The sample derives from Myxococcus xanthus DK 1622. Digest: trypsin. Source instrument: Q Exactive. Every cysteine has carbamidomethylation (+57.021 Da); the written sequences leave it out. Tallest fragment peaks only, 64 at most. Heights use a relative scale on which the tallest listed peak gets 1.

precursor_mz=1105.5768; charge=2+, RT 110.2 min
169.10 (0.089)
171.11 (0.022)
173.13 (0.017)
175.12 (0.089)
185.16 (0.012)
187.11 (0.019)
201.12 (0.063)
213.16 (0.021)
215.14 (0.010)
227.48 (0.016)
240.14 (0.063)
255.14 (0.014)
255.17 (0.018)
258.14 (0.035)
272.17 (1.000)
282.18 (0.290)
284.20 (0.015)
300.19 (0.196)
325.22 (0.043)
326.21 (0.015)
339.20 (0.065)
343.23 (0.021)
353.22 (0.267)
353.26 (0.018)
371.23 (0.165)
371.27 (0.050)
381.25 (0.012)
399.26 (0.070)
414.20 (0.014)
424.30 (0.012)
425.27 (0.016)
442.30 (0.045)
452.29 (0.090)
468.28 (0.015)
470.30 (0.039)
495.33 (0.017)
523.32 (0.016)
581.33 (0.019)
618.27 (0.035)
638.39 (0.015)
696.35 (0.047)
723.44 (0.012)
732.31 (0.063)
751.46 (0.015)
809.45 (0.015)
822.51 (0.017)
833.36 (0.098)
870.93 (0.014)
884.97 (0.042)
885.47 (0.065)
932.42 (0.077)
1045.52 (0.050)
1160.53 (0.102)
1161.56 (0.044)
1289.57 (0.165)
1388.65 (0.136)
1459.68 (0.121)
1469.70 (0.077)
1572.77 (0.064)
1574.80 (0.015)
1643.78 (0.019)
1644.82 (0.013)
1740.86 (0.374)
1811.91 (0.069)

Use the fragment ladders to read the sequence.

The neutral mass is 2209.139 Da for the 2+ precursor at m/z 1105.5768.

y fragments, read from the C-terminus, starting with one water and one proton (19.018):
y1 175.12: +156.10 = R
y2 272.17: +97.05 = P
y? 618.27: +346.10 = perhaps C(+57.02) + W (order unknown)
y? 732.31: +114.04 = N
y? 833.36: +101.05 = T
y? 932.42: +99.06 = V
y? 1045.52: +113.10 = L/I
y? 1160.53: +115.01 = D
y? 1289.57: +129.04 = E
y? 1388.65: +99.08 = V
y? 1459.68: +71.03 = A
y? 1572.77: +113.09 = L/I
y? 1740.86: +168.09 = perhaps A + P (order unknown)
y? 1811.91: +71.05 = A
Last y -> MH+ (whole peptide): 398.24 = an unread stretch

b series from the N-terminal end, starting value H+ (1.007):
b2 187.11: +186.10 = perhaps S + V (order unknown)
b3 300.19: +113.08 = L/I
b4 399.26: +99.07 = V
b5 470.30: +71.04 = A
b7 638.39: +168.09 = perhaps A + P (order unknown)
b8 751.46: +113.07 = L/I
b9 822.51: +71.05 = A

These steps get as far as [186.10 Da]LVA[168.09 Da]LAVEDLVTN[346.10 Da]PR, leaving the gaps open. Read L as L or I.

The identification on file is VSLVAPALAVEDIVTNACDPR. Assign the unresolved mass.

Gap 186.10 -> VS (186.100)
Gap 168.09 -> PA (168.090)
Gap 346.10 -> AC[+57.0215]D (346.095)
The whole peptide comes to 2209.141 Da, against 2209.139 measured.

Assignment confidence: 99%
Peaks accounted for: 169.10 = b2-H2O | 171.11 = VA internal | 173.13 = SL-CO internal | 175.12 = y1 | 185.16 = LV-CO internal | 187.11 = b2 | 201.12 = SL internal | 213.16 = LV internal | 240.14 = APA internal | 255.14 = y2-NH3 | 272.17 = y2 | 282.18 = b3-H2O | 284.20 = LVA internal | 300.19 = b3 | 339.20 = VAPA internal | 353.22 = APAL internal | 371.23 = SLVA internal | 371.27 = a4 | 381.25 = b4-H2O | 399.26 = b4 | 442.30 = a5 | 452.29 = b5-H2O | 470.30 = b5 | 581.33 = PALAVE internal | 618.27 = y5 | 638.39 = b7 | 732.31 = y6 | 751.46 = b8 | 822.51 = b9 | 833.36 = y7 | 870.93 = y16²⁺ | 932.42 = y8 | 1045.52 = y9 | 1160.53 = y10 | 1289.57 = y11 | 1388.65 = y12 | 1459.68 = y13 | 1572.77 = y14 | 1643.78 = y15 | 1740.86 = y16 | 1811.91 = y17